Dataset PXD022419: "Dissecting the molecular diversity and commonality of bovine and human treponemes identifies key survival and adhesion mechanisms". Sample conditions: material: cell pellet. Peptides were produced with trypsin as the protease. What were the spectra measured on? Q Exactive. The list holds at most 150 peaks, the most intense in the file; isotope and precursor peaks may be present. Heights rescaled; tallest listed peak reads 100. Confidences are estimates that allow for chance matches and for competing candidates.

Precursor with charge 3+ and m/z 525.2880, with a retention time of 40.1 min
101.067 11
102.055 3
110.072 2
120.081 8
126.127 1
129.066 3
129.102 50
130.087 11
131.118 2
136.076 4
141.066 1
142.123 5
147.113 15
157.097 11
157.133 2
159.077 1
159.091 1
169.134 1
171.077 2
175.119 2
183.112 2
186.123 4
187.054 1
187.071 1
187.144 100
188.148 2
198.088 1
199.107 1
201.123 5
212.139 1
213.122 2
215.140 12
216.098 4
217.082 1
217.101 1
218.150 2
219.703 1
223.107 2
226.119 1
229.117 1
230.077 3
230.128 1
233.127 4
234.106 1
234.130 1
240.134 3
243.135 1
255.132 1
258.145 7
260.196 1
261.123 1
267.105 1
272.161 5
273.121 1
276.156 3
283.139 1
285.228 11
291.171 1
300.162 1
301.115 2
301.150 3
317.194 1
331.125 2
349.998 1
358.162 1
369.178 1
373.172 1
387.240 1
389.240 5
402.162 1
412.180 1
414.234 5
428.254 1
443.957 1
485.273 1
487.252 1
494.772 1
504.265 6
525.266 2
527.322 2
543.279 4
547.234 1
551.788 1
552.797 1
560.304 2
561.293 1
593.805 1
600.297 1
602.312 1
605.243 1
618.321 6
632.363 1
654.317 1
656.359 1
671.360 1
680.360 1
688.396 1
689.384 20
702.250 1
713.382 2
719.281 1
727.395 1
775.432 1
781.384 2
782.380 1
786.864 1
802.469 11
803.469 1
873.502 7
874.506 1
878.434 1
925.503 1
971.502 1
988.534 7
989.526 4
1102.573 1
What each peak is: 147.113 (y1 +K) | 276.156 (y2 +E) | 389.240 (y3 +I) | 504.265 (y4 +D) | 632.363 (y5 +K) | 689.384 (y6 +G) | 802.469 (y7 +I) | 873.502 (y8 +A) | 988.534 (y9 +N(+0.98)) | 494.772 (y9++) | 1102.573 (y10 +N) | 551.788 (y10++) | 602.312 (y11++ +T) | 680.360 (y13++ +GV) | 215.140 (b2 +TL) | 272.161 (b3 +G) | 129.102 (y1-H2O) | 130.087 (y1-NH3) | 258.145 (y2-H2O) | 428.254 (y8-H2O++) | 971.502 (y9-NH3) | 543.279 (y10-NH3++) | 593.805 (y11-NH3++) | 187.144 (a2) | 157.097 (internal-GV) | 159.077 (internal-N(+0.98)A-CO) | 183.112 (internal-VT-H2O) | 186.123 (internal-GK) | 187.071 (internal-N(+0.98)A) | 198.088 (internal-TN-H2O) | 201.123 (internal-VT) | 216.098 (internal-TN) | 229.117 (internal-DI) | 230.077 (internal-NN(+0.98)) | 243.135 (internal-IE) | 301.115 (internal-NN(+0.98)A) | 301.150 (internal-GKD) | 331.125 (internal-TNN(+0.98)) | 358.162 (internal-DIE) | 402.162 (internal-TNN(+0.98)A) | 414.234 (internal-IGKD) | 102.055 (Imm-E) | 188.148 (a2 isotope) | 217.101 (internal-TN isotope) | 803.469 (y7 isotope) | 874.506 (y8 isotope)
Match: TLGVTNN(+0.98)AIGKDIEK
ID confidence: confident
Modifications: deamidation on N7
Share of listed intensity explained: 72%
Cleavages seen: 13 of 14
Precursor neutral mass: 1572.842 Da
Order taken from the database: T1-L2